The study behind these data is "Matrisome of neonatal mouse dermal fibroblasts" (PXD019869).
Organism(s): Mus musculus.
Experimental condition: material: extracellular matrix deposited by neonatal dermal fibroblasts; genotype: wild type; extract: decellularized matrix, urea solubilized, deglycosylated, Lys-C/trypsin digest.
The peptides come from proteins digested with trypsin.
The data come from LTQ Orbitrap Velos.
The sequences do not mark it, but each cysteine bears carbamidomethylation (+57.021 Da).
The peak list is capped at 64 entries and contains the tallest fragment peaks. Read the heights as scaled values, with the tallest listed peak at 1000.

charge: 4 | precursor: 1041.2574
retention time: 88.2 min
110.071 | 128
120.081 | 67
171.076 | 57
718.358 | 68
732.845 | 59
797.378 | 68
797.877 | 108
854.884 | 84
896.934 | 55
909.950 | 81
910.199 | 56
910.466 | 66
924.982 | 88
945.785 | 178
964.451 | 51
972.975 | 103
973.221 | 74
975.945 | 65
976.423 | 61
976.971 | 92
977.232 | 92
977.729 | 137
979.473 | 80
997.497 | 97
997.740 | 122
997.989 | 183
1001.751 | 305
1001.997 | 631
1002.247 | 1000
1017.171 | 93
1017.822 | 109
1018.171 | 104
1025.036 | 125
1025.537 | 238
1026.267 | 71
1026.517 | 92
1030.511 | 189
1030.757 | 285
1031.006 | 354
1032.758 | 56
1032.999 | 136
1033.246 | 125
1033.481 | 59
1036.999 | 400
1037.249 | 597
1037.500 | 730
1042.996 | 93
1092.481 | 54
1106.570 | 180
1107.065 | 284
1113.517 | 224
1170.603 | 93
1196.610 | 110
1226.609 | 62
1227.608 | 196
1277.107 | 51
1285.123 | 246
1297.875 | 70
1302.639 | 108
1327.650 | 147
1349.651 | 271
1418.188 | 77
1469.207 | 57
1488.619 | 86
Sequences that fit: unknown
Observed mass: 4161.000 Da